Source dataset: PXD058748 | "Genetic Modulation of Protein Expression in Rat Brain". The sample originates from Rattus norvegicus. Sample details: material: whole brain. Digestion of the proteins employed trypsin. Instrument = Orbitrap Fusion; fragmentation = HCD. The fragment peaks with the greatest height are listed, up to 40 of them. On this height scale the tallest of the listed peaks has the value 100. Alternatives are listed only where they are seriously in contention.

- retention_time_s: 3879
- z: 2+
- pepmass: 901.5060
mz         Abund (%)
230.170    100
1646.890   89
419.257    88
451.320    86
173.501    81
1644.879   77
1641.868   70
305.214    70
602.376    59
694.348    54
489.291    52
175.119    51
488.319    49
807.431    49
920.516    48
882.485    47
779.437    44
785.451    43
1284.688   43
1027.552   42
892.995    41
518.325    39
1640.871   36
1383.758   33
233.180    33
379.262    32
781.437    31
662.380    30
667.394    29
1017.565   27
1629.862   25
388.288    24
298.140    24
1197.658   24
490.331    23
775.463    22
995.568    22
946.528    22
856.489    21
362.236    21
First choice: [TMTpro]-NVSGIGNAPAELSLR (confident, 99%)
Formula: C71[13C]7H133N21[15N]2O25; Monoisotopic mass: 1801.0019 Da; Precursor mass error: -2.4 ppm; Matched intensity: 38%; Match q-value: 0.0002; Protein match: GPRIN family member 3 (Gprin3, A0ABK0LZG4); Order not fixed by the main ion series: G6-N7, P9-E11, L12-L14
Ions assigned:
175.119,y1
298.140,int. PAE
305.214,whole tag
419.257,b1
488.319,y4
490.331,a2
518.325,b2
662.380,b4
775.463,b5
785.451,y7
856.489,y8
892.995,precursor-NH3(2+)
946.528,b7
1017.565,b8
1027.552,y10
1197.658,y12
1284.688,y13
1383.758,y14